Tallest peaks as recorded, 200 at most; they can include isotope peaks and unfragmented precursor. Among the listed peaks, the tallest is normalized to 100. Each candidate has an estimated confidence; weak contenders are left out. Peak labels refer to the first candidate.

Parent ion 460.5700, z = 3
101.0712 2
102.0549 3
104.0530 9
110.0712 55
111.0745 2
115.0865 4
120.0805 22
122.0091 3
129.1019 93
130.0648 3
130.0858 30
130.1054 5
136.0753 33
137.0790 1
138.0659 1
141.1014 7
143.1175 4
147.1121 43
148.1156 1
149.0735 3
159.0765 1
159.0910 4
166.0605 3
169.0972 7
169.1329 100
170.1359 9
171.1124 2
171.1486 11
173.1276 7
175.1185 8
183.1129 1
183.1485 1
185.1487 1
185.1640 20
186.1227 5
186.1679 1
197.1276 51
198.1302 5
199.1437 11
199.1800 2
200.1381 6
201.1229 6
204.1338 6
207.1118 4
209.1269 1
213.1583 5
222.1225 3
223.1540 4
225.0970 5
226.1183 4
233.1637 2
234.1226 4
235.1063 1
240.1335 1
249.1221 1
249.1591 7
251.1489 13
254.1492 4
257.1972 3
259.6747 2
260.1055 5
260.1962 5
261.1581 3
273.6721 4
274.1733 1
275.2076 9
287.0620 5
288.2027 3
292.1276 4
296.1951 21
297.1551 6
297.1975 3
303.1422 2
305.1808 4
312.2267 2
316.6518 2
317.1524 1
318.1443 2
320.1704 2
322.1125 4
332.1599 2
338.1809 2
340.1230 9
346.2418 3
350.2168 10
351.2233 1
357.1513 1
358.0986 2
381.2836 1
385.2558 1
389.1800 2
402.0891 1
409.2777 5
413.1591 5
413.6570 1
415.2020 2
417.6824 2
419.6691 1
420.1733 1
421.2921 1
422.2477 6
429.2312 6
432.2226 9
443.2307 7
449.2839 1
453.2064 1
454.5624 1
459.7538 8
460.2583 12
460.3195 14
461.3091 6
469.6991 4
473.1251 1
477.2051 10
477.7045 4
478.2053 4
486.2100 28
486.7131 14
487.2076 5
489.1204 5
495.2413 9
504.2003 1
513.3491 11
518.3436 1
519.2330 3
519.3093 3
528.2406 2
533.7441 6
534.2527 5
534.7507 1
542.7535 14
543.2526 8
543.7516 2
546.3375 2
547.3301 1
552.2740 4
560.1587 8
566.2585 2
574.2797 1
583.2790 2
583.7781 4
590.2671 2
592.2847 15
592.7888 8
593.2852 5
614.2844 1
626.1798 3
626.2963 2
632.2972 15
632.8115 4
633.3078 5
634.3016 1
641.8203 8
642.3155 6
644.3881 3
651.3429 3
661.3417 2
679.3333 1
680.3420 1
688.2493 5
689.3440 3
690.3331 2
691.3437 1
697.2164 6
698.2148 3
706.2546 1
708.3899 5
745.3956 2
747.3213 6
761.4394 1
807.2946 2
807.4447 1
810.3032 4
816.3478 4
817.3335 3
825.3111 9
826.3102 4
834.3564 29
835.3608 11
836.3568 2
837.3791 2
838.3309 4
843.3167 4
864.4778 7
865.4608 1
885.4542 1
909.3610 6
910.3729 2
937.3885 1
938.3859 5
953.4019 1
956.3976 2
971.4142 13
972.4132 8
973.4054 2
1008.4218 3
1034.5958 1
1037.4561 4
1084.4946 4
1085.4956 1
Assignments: 147.11 (y1), 275.21 (y2), 346.24 (y3), 495.24 (y4), 632.30 (y5), 316.65 (y5²⁺), 747.32 (y6), 834.36 (y7), 417.68 (y7²⁺), 971.41 (y8), 486.21 (y8²⁺), 1084.49 (y9), 542.75 (y9²⁺), 592.28 (y10²⁺), 641.82 (y11²⁺), 197.13 (b2), 296.20 (b3), 409.28 (b4), 546.34 (b5), 273.67 (b5²⁺), 885.45 (b8), 443.23 (b8²⁺), 129.10 (y1-H2O), 130.09 (y1-NH3), 257.20 (y2-H2O), 816.35 (y7-H2O), 817.33 (y7-NH3), 953.40 (y8-H2O), 477.21 (y8-H2O²⁺), 533.74 (y9-H2O²⁺), 583.28 (y10-H2O²⁺), 583.78 (y10-NH3²⁺), 632.81 (y11-H2O²⁺), 169.13 (a2), 381.28 (a4), 518.34 (a5), 454.56 (precursor-H2O³⁺), 171.15 (VV-CO internal), 185.16 (VL-CO internal), 199.14 (VV internal), 200.14 (AK internal), 213.16 (VL internal), 223.15 (LH-CO internal), 225.10 (HS internal), 251.15 (LH internal), 287.06 (HC[+45.9877] internal), 312.23 (VVL internal), 320.17 (LHS-H2O internal), 322.11 (HSD-H2O internal), 338.18 (LHS internal), 340.12 (HSD internal), 350.22 (VLH internal), 358.10 (HC[+45.9877]A internal), 402.09 (DHC[+45.9877] internal), 449.28 (VVLH internal), 453.21 (LHSD internal), 473.13 (DHC[+45.9877]A internal), 489.12 (SDHC[+45.9877] internal), 110.07 (immonium H), 111.07 (immonium H 13C), 130.11 (y1-H2O 13C), 148.12 (y1 13C), 170.14 (a2 13C), 186.17 (VL-CO internal 13C), 198.13 (b2 13C), 274.17 (b5²⁺ 13C), 297.20 (b3 13C), 317.15 (y5²⁺ 13C), 351.22 (VLH internal 13C), 477.70 (y8-H2O²⁺ 13C), 478.21 (y8-H2O²⁺ 13C2), 486.71 (y8²⁺ 13C), 543.25 (y9²⁺ 13C), 543.75 (y9²⁺ 13C2), 592.79 (y10²⁺ 13C), 593.29 (y10²⁺ 13C2), 633.31 (y11-H2O²⁺ 13C), 835.36 (y7 13C), 836.36 (y7 13C2), 972.41 (y8 13C), 1085.50 (y9 13C)
Suggested sequence: PVVLHSDHC[+45.9877]AKK [0.99]
Modifications: methylthio (MMTS) blocking on C9
Elemental formula: C59H98N18O16S2
Precursor mass error: +2.3 ppm
Matched intensity: 64%
Bond coverage: 11 of 11
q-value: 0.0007
Species: Saccharomyces cerevisiae
Neutral mass: 1378.688 Da
Specificity: one end was not made by the enzyme
Stretches of unproven order: none

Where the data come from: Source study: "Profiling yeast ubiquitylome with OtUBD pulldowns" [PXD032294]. The biological material was derived from Saccharomyces cerevisiae. Conditions of this sample: material: whole cell lysate, affinity pulldown eluate; medium: YPD; time: mid-exponential phase. Protease: trypsin. What were the spectra measured on? Q Exactive.